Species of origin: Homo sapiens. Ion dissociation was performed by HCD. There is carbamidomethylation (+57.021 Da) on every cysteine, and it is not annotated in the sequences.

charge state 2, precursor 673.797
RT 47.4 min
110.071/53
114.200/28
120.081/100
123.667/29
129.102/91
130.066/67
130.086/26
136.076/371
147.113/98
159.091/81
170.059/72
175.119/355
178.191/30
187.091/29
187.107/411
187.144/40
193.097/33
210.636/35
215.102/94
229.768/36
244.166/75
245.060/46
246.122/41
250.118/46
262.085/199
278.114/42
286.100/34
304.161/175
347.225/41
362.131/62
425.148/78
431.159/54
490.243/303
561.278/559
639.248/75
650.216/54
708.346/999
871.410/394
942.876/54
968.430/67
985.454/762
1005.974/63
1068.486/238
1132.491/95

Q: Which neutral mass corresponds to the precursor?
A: Multiplying (m/z − 1.00728) by 2 gives a neutral mass of 1345.579 Da.

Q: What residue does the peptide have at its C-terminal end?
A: That is arginine (R).

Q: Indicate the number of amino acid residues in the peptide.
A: It contains 10 residues.

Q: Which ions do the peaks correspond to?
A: 175.119 -> y1 +R, 304.161 -> y2 +E, 490.243 -> y3 +W, 561.278 -> y4 +A, 708.346 -> y5 +F, 871.410 -> y6 +Y, 985.454 -> y7 +N, 1132.491 -> y8 +M(ox), 215.102 -> b2 +DV, 639.248 -> b5 +M(ox)NY, 968.430 -> y7-17, 1068.486 -> y8-64, 187.107 -> a2, 250.118 -> NY-28 internal, 262.085 -> M(ox)N internal, 278.114 -> NY internal, 425.148 -> M(ox)NY internal, 120.081 -> imm(F), 136.076 -> imm(Y), 159.091 -> imm(W)

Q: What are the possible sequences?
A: DVM(ox)NYFAWER
Chance of being right: 99%

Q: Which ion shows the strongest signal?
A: m/z 708.346 is y5: the last 5 residues (FAWER), charge 1+.

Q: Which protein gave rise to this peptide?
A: Regenerating islet-derived protein 3-alpha (REG3A, Q06141), residues 126 to 135.